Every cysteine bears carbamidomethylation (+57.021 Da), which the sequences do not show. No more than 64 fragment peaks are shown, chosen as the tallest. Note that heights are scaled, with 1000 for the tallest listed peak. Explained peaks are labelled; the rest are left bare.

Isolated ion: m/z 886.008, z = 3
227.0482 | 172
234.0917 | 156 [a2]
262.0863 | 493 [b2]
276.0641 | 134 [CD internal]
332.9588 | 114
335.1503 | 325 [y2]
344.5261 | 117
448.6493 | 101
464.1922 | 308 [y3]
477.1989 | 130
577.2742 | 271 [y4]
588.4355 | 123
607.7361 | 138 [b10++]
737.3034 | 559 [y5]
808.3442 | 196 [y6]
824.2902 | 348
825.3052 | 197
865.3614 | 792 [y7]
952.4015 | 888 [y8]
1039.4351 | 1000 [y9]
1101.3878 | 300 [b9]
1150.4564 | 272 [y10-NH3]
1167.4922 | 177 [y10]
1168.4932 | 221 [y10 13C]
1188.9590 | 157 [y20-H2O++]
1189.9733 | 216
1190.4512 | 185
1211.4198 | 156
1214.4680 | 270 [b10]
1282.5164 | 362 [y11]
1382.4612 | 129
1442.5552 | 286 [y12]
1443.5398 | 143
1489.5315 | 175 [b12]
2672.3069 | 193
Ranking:
- TCQCNDHANICDQSSGACIECR: 99%
Mods: only the fixed ones
Molecular formula: C98H158N36O41S5
Share of listed intensity explained: 76%
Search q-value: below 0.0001
Precursor neutral mass: 2655.002 Da
Residues the ladder does not order: T1-C2, Q3-N9, C21-R22

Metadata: Digestion protease: trypsin. Fragmented by HCD.